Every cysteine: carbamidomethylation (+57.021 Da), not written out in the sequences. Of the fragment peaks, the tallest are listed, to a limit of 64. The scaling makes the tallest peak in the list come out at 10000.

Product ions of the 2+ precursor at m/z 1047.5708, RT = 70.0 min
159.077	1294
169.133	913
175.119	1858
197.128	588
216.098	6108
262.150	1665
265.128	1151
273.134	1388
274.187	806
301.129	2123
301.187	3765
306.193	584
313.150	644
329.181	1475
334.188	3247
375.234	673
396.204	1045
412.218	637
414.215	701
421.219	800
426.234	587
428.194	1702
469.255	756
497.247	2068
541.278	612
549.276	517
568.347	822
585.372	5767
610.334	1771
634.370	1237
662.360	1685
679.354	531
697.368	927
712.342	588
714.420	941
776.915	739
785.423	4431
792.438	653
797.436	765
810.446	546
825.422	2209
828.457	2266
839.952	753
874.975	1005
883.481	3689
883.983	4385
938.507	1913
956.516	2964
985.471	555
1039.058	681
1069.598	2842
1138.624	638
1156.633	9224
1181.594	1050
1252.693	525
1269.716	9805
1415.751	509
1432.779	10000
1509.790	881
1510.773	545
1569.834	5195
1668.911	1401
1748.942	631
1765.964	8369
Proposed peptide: SAGIPVHYLSLQNEPLLSR, probability 0.99
Mods: none | Elemental formula: C94H152N26O28 | Calculated monoisotopic mass: 2093.1269 Da | Explained intensity: 89% | Cleavages seen: 16 of 18 | Taxon: Dreissena polymorpha | Neutral mass: 2093.127 Da | Order taken from the database: S1-A2, P15-L16
Peaks accounted for:
  1432.779 y12
  1269.716 y11
  1156.633 y10
  1765.964 y15
  216.098 b3
  585.372 y5
  1569.834 y13
  785.423 y13^2+
  883.983 y15^2+ 13C
  301.187 a4
  883.481 y15^2+
  334.188 internal PVH
  956.516 y8
  1069.598 y9
  828.457 y7
  825.422 b8
  301.129 internal HY
  497.247 internal PVHY
  938.507 b9
  175.119 y1
  610.334 internal PVHYL
  662.360 b7
  262.150 y2
  329.181 b4
  1668.911 y14
  273.134 internal HY-28
  159.077 b2
  634.370 a7
  874.975 y15-17^2+
  714.420 y6
  697.368 internal PVHYLS
  169.133 internal PV-28
  568.347 y5-17
  797.436 a8
  776.915 y13-17^2+
  414.215 internal HYL
  1039.058 prec-17^2+
  375.234 y3
  1138.624 b11
  1748.942 y15-17
  197.128 internal PV
  426.234 b5
  810.446 y7-18
  1252.693 y11-17
  1415.751 y12-17

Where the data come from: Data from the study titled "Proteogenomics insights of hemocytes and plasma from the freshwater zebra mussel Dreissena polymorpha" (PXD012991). This sample is of Dreissena polymorpha origin. Proteins were proteolysed with trypsin. The instrument used was Q Exactive.